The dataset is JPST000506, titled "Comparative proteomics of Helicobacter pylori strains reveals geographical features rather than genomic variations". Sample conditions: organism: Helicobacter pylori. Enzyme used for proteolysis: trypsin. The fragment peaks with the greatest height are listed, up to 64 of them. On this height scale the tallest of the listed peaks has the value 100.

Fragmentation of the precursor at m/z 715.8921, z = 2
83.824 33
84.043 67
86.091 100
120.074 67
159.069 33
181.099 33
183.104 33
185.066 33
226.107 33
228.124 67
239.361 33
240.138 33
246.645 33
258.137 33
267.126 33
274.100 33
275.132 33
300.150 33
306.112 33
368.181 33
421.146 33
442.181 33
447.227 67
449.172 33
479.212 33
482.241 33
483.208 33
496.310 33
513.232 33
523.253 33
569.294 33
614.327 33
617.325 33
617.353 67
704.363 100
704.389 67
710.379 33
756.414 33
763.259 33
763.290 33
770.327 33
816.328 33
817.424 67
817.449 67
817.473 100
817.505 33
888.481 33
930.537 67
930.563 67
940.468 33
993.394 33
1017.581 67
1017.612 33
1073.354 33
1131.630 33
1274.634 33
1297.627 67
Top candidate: DALNSLISGISNAR (confidence 99%)
Mods: none
Chemical formula: C59H103N19O22
Intensity explained: 23%
Backbone bonds with an ion: 7 of 13
Residues whose order the peaks leave open: D1-L3, G9-I10, S11-R14
Ions assigned:
83.824 33 ?
84.043 67 ?
86.091 100 ?
120.074 67 ?
159.069 33 ?
181.099 33 ?
183.104 33 ?
185.066 33 ?
226.107 33 ?
228.124 67 ?
239.361 33 ?
240.138 33 ?
246.645 33 ?
258.137 33 ?
267.126 33 ?
274.100 33 ?
275.132 33 ?
300.150 33 b3
306.112 33 ?
368.181 33 ?
421.146 33 ?
442.181 33 ?
447.227 67 y4
449.172 33 ?
479.212 33 ?
482.241 33 ?
483.208 33 b5-H2O
496.310 33 ?
513.232 33 ?
523.253 33 ?
569.294 33 ?
614.327 33 y12-NH3^2
617.325 33 y6
617.353 67 ?
704.363 100 y7
704.389 67 ?
710.379 33 b7-NH3
756.414 33 ?
763.259 33 ?
763.290 33 ?
770.327 33 ?
816.328 33 ?
817.424 67 ?
817.449 67 y8
817.473 100 ?
817.505 33 ?
888.481 33 ?
930.537 67 y9
930.563 67 ?
940.468 33 ?
993.394 33 ?
1017.581 67 y10
1017.612 33 ?
1073.354 33 ?
1131.630 33 y11
1274.634 33 ?
1297.627 67 ?